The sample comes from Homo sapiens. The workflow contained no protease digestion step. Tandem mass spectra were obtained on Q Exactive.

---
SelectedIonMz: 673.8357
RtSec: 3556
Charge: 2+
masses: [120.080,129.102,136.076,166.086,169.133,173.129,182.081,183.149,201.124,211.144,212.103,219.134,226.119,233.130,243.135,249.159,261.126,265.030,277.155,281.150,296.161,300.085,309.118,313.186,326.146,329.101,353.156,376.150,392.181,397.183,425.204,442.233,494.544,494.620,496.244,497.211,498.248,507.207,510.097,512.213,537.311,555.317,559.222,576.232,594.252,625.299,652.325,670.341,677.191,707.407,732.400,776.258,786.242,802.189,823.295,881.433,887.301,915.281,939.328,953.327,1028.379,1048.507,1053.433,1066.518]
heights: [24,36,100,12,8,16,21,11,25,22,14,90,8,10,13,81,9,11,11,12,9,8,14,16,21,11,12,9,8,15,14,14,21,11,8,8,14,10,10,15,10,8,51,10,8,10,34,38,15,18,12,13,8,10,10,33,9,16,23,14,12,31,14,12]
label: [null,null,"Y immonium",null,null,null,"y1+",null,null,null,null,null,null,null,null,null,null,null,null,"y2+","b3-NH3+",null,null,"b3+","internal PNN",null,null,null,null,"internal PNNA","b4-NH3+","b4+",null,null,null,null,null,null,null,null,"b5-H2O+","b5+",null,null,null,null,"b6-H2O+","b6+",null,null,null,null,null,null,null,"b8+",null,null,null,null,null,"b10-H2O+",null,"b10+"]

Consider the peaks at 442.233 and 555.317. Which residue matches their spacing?
Subtraction gives 113.084, which matches the residue mass of leucine or isoleucine (L/I) (113.084).

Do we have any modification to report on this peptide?
No, none to report.

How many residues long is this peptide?
It has 12 residues.

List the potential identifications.
#1 QAIELDPNNAVY	confident, 99%

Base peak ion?
Assignment for m/z 136.076: Y immonium, i.e. the immonium ion of tyrosine.